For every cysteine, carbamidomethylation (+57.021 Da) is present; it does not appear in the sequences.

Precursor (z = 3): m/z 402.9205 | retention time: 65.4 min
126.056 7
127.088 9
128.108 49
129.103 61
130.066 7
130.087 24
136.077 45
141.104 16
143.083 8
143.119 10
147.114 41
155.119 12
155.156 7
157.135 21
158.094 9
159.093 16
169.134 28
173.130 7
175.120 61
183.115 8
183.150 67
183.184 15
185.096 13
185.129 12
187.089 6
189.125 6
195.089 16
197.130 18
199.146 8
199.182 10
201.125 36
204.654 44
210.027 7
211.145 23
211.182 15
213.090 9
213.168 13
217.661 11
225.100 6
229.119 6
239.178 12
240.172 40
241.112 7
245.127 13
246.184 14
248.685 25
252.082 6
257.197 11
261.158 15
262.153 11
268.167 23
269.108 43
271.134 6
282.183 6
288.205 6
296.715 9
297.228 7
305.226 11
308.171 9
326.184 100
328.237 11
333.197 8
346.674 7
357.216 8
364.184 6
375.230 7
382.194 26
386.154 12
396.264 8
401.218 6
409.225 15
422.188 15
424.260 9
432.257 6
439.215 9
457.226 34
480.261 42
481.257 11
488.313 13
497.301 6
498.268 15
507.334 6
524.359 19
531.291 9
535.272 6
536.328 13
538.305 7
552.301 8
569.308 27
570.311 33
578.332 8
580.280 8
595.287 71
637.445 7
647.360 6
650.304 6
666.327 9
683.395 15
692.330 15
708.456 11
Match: KKPVALLMHGL
Certainty: near certain
Modified residues: none | Formula: C56H99N15O12S | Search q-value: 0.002 | Protein match: Egg-specific protein (693022, Q17219) | Measured neutral mass: 1205.740 Da | Residues whose order the peaks leave open: P3-A5, G10-L11
Matched peaks: {"129.103": "b2 2+", "189.125": "y2", "229.119": "y4 2+", "240.172": "b2-NH3", "257.197": "b2", "308.171": "y3-H2O", "326.184": "y3", "439.215": "y4-H2O", "457.226": "y4", "507.334": "b5-NH3", "524.359": "b5", "570.311": "y5", "637.445": "b6", "683.395": "y6"}

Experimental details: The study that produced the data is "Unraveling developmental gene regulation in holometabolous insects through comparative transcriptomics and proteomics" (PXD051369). The biological source of the sample is Bombyx mori. Conditions of this sample: material: whole animal; time: egg, freshly laid (white); stage: egg. enzyme=trypsin. MS/MS on Orbitrap Exploris 480, fragmentation by HCD.